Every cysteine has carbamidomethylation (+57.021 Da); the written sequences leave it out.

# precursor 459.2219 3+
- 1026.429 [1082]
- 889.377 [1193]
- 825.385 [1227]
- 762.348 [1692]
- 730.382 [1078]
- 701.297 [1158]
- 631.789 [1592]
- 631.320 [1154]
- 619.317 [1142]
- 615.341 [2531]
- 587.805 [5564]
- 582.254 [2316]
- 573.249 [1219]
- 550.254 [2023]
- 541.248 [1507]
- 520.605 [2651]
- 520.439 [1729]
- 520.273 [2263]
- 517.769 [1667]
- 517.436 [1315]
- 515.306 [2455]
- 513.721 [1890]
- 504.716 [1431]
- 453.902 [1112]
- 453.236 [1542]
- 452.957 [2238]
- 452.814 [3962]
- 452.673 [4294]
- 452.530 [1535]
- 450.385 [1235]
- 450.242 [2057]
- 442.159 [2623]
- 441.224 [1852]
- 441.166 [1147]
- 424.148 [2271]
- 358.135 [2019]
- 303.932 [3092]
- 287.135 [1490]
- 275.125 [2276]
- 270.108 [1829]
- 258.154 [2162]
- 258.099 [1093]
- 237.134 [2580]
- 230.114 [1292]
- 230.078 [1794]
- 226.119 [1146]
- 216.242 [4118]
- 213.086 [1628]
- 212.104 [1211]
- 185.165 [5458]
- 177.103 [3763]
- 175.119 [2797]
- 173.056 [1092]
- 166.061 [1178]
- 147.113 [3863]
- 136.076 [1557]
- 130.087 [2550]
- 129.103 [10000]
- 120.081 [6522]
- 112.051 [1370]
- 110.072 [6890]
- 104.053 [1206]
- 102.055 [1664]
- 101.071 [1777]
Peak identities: 147.113 [y1+]; 701.297 [y5+]; 889.377 [y7+]; 1026.429 [y8+]; 513.721 [y8++]; 582.254 [y9++]; 631.789 [y10++]; 129.103 [y1-H2O+]; 130.087 [y1-NH3+]; 504.716 [y8-H2O++]; 550.254 [y9-CH4SO++]; 573.249 [y9-H2O++]; 185.165 [a2+]; 102.055 [imm. E]; 104.053 [imm. M]; 110.072 [imm. H]; 120.081 [imm. F]
Best match: IVHHTSFEM[Oxidation]MK (likely, 65%) or IVHHTSFEMM[Oxidation]K (long shot, 30%)
Protein's organism: Mus musculus | Measured neutral mass: 1374.644 Da

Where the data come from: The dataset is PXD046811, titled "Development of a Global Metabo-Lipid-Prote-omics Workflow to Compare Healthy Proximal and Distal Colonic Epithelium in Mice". Sample source (organism): Mus musculus. The digesting enzyme was trypsin. Spectra from Q Exactive HF-X, fragmentation method HCD.